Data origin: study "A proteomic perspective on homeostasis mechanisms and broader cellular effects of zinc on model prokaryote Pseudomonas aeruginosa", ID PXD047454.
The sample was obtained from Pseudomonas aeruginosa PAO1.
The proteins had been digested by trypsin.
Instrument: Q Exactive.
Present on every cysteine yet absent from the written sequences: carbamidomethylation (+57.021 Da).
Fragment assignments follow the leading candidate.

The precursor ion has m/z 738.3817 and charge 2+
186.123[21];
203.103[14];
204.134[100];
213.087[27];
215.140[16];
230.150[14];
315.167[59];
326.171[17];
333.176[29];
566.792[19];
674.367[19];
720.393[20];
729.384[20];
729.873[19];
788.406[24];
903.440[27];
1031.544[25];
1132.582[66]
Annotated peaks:
y2: 204.134
y3: 333.176
y6: 674.367
y7: 788.406
y8: 903.440
y9: 1031.544
y10: 1132.582
y10(2+): 566.792
y2-18: 186.123
y3-18: 315.167
b2-18: 213.087
b3-18: 326.171
a2: 203.103
p-18(2+): 729.384
p-17(2+): 729.873
internal TI: 215.140
internal TK: 230.150
Peptide: ETITKDNVEIEGK
Est. probability: 99%
Modifications: none; Elemental formula: C62H106N16O25; Theoretical neutral mass: 1474.7515 Da; Precursor error: -1.8 ppm; Matched intensity: 96%; Bonds covered: 7 of 12; Organism: Pseudomonas aeruginosa; Precursor neutral mass: 1474.749 Da; Order not fixed by the main ion series: E1-I3, V8-I10, G12-K13